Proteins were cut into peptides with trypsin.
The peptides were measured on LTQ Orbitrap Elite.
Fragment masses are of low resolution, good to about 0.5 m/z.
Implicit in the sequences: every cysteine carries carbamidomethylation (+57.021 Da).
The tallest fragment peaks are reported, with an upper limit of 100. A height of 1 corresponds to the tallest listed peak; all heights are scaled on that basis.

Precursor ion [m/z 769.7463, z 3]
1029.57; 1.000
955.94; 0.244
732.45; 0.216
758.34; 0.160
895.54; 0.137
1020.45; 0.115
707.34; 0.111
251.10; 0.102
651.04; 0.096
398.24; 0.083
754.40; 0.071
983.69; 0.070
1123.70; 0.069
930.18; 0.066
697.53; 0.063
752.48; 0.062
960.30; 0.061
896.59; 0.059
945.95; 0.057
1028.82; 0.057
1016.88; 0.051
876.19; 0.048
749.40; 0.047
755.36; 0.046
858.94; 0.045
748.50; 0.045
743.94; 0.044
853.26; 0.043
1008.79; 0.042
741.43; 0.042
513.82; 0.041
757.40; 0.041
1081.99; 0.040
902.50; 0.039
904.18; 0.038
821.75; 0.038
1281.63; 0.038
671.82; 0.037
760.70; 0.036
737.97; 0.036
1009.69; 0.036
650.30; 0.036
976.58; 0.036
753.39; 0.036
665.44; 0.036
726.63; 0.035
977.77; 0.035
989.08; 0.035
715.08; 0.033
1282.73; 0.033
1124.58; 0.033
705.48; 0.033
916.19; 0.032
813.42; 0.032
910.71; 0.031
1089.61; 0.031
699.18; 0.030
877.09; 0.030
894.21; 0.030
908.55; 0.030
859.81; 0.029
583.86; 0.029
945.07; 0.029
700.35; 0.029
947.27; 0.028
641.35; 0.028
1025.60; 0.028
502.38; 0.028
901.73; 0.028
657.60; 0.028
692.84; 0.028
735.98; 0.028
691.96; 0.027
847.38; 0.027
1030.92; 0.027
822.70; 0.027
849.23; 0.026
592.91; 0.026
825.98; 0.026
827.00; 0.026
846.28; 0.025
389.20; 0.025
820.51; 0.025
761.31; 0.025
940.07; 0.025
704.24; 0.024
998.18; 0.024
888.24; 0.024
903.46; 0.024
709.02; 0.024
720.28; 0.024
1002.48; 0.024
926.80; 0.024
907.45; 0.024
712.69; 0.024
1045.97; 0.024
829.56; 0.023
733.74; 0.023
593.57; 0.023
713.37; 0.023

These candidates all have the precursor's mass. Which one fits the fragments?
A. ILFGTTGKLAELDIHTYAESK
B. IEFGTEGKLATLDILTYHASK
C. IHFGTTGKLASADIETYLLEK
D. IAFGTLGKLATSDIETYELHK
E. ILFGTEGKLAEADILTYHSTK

Answer C: IHFGTTGKLASADIETYLLEK.

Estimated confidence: confident
Labelled peaks: 251.10: b2, 389.20: y3, 398.24: b3, 502.38: y4, 665.44: y5, 707.34: b14++, 732.45: y20+++, 895.54: y7, 896.59: y7 M+1, 955.94: y18++, 1020.45: y19-H2O++ or y19-NH3++, 1123.70: y9, 1124.58: y9 M+1